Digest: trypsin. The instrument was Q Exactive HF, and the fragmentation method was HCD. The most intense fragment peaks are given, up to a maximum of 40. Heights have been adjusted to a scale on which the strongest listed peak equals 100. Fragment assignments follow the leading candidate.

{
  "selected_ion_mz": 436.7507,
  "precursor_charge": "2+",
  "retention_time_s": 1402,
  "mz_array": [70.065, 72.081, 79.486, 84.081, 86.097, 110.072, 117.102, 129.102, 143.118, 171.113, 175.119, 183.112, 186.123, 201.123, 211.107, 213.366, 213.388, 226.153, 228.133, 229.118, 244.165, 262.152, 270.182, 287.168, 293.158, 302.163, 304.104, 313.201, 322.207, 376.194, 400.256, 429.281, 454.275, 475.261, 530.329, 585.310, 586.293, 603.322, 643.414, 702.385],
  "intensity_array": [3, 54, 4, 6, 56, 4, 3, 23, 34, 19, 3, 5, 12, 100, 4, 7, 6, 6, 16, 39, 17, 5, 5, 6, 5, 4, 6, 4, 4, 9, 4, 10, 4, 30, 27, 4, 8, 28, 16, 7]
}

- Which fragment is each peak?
  imm(V) = 72.081, imm(L/I) = 86.097, a2+ = 143.118, b2+ = 171.113, y1+ = 175.119, VQ internal = 228.133, y2+ = 262.152, b3+ = 270.182, y5-H2O++ = 293.158, y5++ = 302.163, y3+ = 376.194, y4+ = 475.261, y5-H2O+ = 585.310, y5-NH3+ = 586.293, y5+ = 603.322, y6+ = 702.385

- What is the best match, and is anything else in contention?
  #1 GLVQVNSR: 0.99